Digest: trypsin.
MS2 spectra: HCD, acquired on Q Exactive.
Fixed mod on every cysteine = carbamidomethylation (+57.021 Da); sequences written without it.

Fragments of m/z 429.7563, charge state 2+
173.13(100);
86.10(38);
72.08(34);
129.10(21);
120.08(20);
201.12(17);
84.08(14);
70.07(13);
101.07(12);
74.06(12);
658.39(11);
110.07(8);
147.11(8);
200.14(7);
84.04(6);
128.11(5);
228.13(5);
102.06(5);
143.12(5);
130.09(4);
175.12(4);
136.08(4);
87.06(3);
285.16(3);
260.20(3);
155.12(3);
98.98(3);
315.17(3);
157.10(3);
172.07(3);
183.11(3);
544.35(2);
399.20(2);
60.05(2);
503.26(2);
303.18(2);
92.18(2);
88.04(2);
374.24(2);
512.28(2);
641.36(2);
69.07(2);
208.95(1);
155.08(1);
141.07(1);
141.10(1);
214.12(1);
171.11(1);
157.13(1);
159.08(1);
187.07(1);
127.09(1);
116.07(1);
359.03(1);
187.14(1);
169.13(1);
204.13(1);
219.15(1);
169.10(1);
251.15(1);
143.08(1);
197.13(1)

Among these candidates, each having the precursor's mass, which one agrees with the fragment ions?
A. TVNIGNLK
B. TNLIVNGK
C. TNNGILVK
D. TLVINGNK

A fits best.

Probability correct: 0.99
Assignments: 72.08 [immonium V] | 74.06 [a1] | 84.08 [immonium K-NH3] | 86.10 [immonium L/I] | 87.06 [immonium N] | 129.10 [y1-H2O] | 130.09 [y1-NH3] | 143.12 [IG-CO internal] | 147.11 [y1] | 171.11 [IG internal] | 172.07 [GN internal] | 173.13 [a2] | 183.11 [b2-H2O] | 200.14 [NI-CO internal] | 201.12 [b2] | 214.12 [VN internal] | 228.13 [NI internal] | 260.20 [y2] | 285.16 [NIG internal] | 315.17 [b3] | 374.24 [y3] | 399.20 [NIGN internal] | 544.35 [y5] | 641.36 [y6-NH3] | 658.39 [y6]